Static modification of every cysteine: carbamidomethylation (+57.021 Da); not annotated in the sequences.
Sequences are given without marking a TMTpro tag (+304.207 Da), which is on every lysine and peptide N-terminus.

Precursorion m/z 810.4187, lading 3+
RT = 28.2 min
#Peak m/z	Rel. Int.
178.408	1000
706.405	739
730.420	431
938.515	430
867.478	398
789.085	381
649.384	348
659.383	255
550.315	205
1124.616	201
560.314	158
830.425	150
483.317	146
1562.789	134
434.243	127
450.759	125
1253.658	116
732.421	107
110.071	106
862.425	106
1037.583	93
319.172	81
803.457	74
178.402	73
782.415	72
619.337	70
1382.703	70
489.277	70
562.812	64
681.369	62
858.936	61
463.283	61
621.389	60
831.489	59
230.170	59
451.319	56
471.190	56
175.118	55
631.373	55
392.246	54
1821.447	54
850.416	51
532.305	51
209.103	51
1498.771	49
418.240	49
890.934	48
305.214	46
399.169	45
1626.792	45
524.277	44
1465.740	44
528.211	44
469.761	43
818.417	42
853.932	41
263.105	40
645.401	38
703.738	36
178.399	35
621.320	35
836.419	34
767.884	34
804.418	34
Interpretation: SASVGPPM(+15.99)EESVAHAVAAVGSR
Chance of being right: 99%
Other candidates: none
Molecular formula: C96[13C]7H170N28[15N]2O35S | Bond coverage: 19 of 21 | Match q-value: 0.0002
Peak labels: H immonium (110.071); y1 (175.118); internal AH (209.103); tag ion (305.214); y3 (319.172); b1 (392.246); internal GPPM(+15.99) (399.169); y4 (418.240); y9++ (434.243); b2 (463.283); y10++ (469.761); internal PPM(+15.99)E (471.190); y5 (489.277); b3-H2O (532.305); b3 (550.315); y6 (560.314); y12++ (562.812); a4 (621.389); b4-H2O (631.373); b4 (649.384); y7 (659.383); b5 (706.405); y8 (730.420); prec-CH4SO+++ (789.085); b6 (803.457); prec-H2O+++ (804.418); y17-CH4SO++ (830.425); b14++ (850.416); y18-CH4SO++ (858.936); y17++ (862.425); y9 (867.478); y18++ (890.934); y10 (938.515); y11 (1037.583); y12 (1124.616); y13 (1253.658); y14 (1382.703); y15-CH4SO (1465.740); b13-CH4SO (1498.771); y16-CH4SO (1562.789); y16 (1626.792)

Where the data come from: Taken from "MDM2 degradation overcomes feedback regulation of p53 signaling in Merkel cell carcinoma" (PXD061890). The biological material was derived from Homo sapiens. The proteins underwent trypsin digestion. The mass spectrometer used was Orbitrap Fusion Lumos, with HCD as the fragmentation method.